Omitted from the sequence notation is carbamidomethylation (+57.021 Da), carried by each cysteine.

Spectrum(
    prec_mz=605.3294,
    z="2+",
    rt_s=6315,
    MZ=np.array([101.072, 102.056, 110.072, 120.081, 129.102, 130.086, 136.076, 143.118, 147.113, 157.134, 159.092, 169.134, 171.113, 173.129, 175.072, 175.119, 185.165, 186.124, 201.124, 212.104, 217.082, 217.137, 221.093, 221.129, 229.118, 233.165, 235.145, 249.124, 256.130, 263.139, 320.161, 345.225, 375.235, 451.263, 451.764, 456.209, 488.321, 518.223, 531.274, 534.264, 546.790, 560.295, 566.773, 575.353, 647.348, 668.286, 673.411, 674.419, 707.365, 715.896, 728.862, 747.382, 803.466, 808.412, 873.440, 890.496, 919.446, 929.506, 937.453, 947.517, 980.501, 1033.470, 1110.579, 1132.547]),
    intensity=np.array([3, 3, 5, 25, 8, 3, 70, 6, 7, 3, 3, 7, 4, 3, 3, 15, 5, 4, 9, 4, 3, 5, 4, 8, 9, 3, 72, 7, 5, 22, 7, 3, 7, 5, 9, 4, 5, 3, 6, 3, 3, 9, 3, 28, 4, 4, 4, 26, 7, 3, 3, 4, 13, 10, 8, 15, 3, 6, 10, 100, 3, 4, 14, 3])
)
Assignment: VYGSEVSLSLR 99%
Mods: none
Elemental formula: C53H88N14O18
Precursor mass error: +3.4 ppm
Matched intensity: 65%
Backbone bonds with an ion: 9 of 10
Measured neutral mass: 1208.644 Da
Assigned peaks: y1 at 175.119; y3 at 375.235; y4 at 488.321; y5 at 575.353; y6 at 674.419; y7 at 803.466; y8 at 890.496; y9 at 947.517; y10 at 1110.579; b2 at 263.139; b3 at 320.161; y9-H2O at 929.506; y10-H2O++ at 546.790; b5-H2O at 518.223; a2 at 235.145; internal-SL-CO at 173.129; internal-SL at 201.124; internal-SE at 217.082; internal-YG at 221.093; internal-EV at 229.118; imm. E at 102.056; imm. Y at 136.076
Looks chimeric with: SSVETFGAAWR, 2+, precursor 605.80. Ions: b2 at 175.072; y5 at 560.295; y6 at 707.365; y7 at 808.412; y8 at 937.453

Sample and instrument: Origin (species): Homo sapiens. Recorded for this sample: material: colorectal tissue, microdissected cells (FFPE); clinical group: normal mucosa. Method used for fragmentation: HCD.